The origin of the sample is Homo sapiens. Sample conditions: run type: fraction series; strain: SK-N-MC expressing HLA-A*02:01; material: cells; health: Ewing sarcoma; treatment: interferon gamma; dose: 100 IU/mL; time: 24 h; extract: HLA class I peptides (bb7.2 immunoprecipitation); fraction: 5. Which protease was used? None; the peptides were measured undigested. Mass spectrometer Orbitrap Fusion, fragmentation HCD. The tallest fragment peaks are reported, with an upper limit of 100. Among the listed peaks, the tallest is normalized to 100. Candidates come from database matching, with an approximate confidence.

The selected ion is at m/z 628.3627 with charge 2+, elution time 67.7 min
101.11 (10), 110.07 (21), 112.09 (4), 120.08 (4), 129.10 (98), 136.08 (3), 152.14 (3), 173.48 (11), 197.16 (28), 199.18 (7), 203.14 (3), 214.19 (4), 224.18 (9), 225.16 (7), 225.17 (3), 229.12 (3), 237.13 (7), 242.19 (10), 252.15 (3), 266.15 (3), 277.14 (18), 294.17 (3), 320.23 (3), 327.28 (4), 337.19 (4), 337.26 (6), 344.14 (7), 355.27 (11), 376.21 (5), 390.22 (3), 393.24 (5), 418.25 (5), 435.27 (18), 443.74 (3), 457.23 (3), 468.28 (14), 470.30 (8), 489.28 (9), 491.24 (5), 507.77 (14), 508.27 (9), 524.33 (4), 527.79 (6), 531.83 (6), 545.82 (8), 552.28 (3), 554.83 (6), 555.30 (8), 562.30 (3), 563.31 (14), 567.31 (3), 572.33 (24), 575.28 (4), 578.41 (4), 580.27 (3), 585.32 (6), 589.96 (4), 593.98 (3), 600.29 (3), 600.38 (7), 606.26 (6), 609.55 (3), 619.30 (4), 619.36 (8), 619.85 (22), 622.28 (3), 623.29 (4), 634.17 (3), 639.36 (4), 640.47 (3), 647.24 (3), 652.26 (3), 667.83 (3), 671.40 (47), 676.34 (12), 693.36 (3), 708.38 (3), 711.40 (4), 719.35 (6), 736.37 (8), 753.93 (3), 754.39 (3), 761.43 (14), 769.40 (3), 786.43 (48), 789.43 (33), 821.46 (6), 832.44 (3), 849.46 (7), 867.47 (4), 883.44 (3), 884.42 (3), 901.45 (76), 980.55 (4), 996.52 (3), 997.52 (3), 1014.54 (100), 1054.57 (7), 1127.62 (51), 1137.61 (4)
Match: KLIDDVHRLF
Conf.: 99%
Molecular formula: C58H94N16O15; Error: +1.9 ppm; Cleavages seen: 9 of 9; Protein match: Signal recognition particle receptor subunit alpha (SRPRA, P08240); Location: 81-90; Organism: Homo sapiens; Order taken from the database: none
Matched peaks:
| m/z | ion |
|---|---|
| 101.11 | a1 |
| 110.07 | immonium H |
| 112.09 | immonium R-NH3 |
| 120.08 | immonium F |
| 214.19 | a2 |
| 224.18 | b2-H2O |
| 225.16 | b2-NH3 |
| 229.12 | int ID |
| 237.13 | int VH |
| 242.19 | b2 |
| 294.17 | int HR |
| 327.28 | a3 |
| 337.26 | b3-H2O |
| 344.14 | int IDD |
| 355.27 | b3 |
| 393.24 | int VHR |
| 418.25 | y3-NH3 |
| 435.27 | y3 |
| 457.23 | int LIDD |
| 470.30 | b4 |
| 489.28 | b8 2+ |
| 507.77 | y8 2+ |
| 545.82 | b9 2+ |
| 555.30 | y4-NH3 |
| 567.31 | b5-H2O |
| 572.33 | y4 |
| 585.32 | b5 |
| 619.36 | precursor-H2O 2+ |
| 619.85 | precursor-NH3 2+ |
| 671.40 | y5 |
| 769.40 | y6-NH3 |
| 786.43 | y6 |
| 821.46 | b7 |
| 883.44 | y7-H2O |
| 884.42 | y7-NH3 |
| 901.45 | y7 |
| 996.52 | y8-H2O |
| 997.52 | y8-NH3 |
| 1014.54 | y8 |
| 1127.62 | y9 |